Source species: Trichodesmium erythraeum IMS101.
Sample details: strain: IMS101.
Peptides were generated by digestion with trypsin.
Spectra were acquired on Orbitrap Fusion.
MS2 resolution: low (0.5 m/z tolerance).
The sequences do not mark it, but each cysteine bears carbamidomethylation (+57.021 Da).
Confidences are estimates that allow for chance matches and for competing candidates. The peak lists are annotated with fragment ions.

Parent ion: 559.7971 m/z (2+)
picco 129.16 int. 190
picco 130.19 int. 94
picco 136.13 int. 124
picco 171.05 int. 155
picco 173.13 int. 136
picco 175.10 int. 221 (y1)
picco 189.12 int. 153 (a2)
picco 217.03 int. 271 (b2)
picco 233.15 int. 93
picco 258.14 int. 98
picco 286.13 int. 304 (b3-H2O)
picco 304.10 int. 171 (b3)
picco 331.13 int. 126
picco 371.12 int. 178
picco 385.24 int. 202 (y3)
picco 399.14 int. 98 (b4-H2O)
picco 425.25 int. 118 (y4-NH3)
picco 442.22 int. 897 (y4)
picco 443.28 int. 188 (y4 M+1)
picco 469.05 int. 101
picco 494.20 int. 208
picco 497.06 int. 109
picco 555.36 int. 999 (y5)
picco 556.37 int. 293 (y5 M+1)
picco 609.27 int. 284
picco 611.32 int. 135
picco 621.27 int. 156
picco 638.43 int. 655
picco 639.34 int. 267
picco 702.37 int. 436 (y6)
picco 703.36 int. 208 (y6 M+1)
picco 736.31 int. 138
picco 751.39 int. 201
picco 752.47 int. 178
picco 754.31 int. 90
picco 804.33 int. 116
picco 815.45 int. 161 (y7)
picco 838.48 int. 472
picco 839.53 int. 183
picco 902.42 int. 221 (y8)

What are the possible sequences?
1) TDSLM(ox)LGPLR	very high

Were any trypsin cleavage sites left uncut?
No missed sites.